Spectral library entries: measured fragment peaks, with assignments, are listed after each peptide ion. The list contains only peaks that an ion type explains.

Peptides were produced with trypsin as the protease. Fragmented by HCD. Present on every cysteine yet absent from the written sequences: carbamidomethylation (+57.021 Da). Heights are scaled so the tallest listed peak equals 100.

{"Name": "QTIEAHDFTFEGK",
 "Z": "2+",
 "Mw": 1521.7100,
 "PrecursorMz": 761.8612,
 "peakList": {"147.113": [35.0, "y(1)"], "186.123": [21.5, "y(2)-H2O"], "202.118": [17.9, "a(2)"], "204.134": [100.0, "y(2)"], "212.102": [48.7, "b(2)-H2O"], "213.087": [13.6, "b(2)-NH3"], "230.113": [37.0, "b(2)"], "243.133": [20.2, "int IE"], "315.165": [55.3, "y(3)-H2O"], "325.187": [19.2, "b(3)-H2O"], "326.170": [8.1, "b(3)-NH3"], "333.176": [30.7, "y(3)"], "343.197": [8.6, "b(3)"], "389.181": [8.1, "b(7)-H2O²⁺"], "454.231": [22.3, "b(4)-H2O"], "455.217": [15.6, "b(4)-NH3"], "480.247": [30.5, "y(4)"], "490.728": [26.6, "y(8)²⁺"], "525.267": [8.2, "b(5)-H2O"], "526.252": [20.7, "y(9)²⁺"], "581.295": [28.3, "y(5)"], "590.767": [8.5, "y(10)²⁺"], "647.308": [8.1, "y(11)²⁺"], "663.311": [26.4, "b(6)-NH3"], "728.363": [39.4, "y(6)"], "752.855": [51.7, "p-H2O²⁺"], "753.352": [96.5, "p-NH3²⁺"], "778.338": [47.3, "b(7)-NH3"], "843.385": [64.5, "y(7)"], "925.407": [21.4, "b(8)-NH3"], "962.438": [8.0, "y(8)-H2O"], "980.444": [58.8, "y(8)"], "1025.475": [8.3, "b(9)-H2O"], "1026.457": [18.9, "b(9)-NH3"], "1051.485": [51.6, "y(9)"], "1162.517": [8.6, "y(10)-H2O"], "1180.521": [46.9, "y(10)"], "1293.614": [39.5, "y(11)"], "1302.572": [23.5, "b(11)-NH3"]}}
Assignment confidence: firm, 99%